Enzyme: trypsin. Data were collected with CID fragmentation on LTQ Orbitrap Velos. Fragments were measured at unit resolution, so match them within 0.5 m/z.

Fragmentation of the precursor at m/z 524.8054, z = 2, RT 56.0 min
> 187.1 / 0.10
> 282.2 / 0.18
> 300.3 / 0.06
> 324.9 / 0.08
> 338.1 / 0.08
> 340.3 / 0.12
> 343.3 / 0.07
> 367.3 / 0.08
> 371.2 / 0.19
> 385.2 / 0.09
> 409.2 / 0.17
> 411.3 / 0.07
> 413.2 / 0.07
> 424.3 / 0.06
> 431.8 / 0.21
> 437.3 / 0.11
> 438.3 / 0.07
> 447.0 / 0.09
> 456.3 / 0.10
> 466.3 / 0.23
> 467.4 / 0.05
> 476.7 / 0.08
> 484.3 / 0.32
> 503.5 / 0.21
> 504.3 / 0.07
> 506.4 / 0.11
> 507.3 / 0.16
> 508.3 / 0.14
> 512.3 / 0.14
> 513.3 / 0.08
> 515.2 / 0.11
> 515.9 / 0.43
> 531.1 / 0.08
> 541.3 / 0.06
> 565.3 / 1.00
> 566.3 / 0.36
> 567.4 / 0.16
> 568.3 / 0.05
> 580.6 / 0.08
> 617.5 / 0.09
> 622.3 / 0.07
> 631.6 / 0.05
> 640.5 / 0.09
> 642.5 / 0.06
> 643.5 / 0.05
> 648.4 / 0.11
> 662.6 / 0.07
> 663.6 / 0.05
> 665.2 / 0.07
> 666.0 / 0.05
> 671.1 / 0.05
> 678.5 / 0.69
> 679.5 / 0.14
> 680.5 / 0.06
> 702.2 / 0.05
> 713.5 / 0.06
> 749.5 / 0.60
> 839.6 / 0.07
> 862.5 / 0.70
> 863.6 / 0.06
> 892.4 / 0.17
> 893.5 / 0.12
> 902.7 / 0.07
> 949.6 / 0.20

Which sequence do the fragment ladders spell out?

The neutral mass is 1047.596 Da for the 2+ precursor at m/z 524.8054.

Stepping through the y ions from the C-terminus, beginning from water plus a proton (19.018):
y? 409.2: +390.2 = unidentified residues
y? 508.3: +99.1 = V
y? 565.3: +57.0 = G
y? 678.5: +113.2 = L/I
y? 749.5: +71.0 = A
y? 862.5: +113.0 = L/I
y? 949.6: +87.1 = S
How far from the last y ion to MH+? 99.0 = V

With a proton (1.007) as the starting point, the b ladder from the N-terminus reads:
b? 187.1: +186.1 = possibly W, or A + D, or E + G, or S + V
b? 300.3: +113.2 = L/I
b? 371.2: +70.9 = A
b? 484.3: +113.1 = L/I
b? 541.3: +57.0 = G
b? 640.5: +99.2 = V
b? 902.7: +262.2 = possibly D + F, or D + M(+15.99), or M + M, or V + Y
What is left from the last b ion to MH+ less water: 127.9 = K/Q

From these steps alone: VSLALGV<262.2>(K/Q). L stands for leucine or isoleucine, which have the same mass.

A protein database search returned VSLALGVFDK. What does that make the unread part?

FD accounts for the 262.2 gap (calc. 262.095).
Peptide mass: 1047.596 Da (calculated).

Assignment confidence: very strong
Annotated peaks:
- 409.2: y3
- 508.3: y4
- 565.3: y5
- 678.5: y6
- 749.5: y7
- 862.5: y8
- 431.8: y8^2+
- 949.6: y9
- 187.1: b2
- 300.3: b3
- 371.2: b4
- 484.3: b5
- 541.3: b6
- 640.5: b7
- 902.7: b9
- 282.2: b3-18
- 466.3: b5-18
- 622.3: b7-18
- 343.3: a4
- 515.9: parent-18^2+
- 467.4: b5-18 isotope
- 566.3: y5 isotope
- 679.5: y6 isotope
- 863.6: y8 isotope